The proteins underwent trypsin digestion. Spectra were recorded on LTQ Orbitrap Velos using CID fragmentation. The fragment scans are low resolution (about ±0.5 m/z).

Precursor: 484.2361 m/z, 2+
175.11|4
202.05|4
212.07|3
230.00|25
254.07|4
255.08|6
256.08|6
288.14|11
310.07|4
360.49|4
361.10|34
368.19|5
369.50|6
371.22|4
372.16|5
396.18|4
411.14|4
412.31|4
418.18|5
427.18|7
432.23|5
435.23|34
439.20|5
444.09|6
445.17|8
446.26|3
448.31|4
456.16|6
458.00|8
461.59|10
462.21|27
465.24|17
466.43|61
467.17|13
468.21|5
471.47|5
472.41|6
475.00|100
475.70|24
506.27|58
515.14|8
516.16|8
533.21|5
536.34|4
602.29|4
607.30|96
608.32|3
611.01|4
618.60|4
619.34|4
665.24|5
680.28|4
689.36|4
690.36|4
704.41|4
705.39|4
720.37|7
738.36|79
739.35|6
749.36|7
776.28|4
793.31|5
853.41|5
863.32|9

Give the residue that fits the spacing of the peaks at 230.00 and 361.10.
The step is 131.10; methionine (M) has residue mass 131.04 and matches it.

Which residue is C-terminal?
That is arginine (R).

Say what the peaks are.
* 175.11 = y1+
* 288.14 = y2+
* 435.23 = y3+
* 506.27 = y4+
* 607.30 = y5+
* 738.36 = y6+
* 853.41 = y7+
* 230.00 = b2+
* 361.10 = b3+
* 462.21 = b4+
* 533.21 = b5+
* 680.28 = b6+
* 793.31 = b7+
* 720.37 = y6-H2O+
* 212.07 = b2-H2O+
* 444.09 = b4-H2O+
* 445.17 = b4-NH3+
* 515.14 = b5-H2O+
* 776.28 = b7-NH3+
* 202.05 = a2+
* 475.00 = precursor-H2O++
* 608.32 = y5+ isotope
* 739.35 = y6+ isotope

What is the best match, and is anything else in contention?
NDMTAFLR
Est. probability: 0.99

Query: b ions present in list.
b2, b3, b4, b5, b6 and b7.

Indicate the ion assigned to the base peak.
That's precursor-H2O++ at m/z 475.00, in other words the whole peptide after loss of water.

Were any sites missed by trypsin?
It has none.

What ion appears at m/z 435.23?
At m/z 435.23 the ion is y3+, which denotes the last 3 residues (FLR), charge 1+.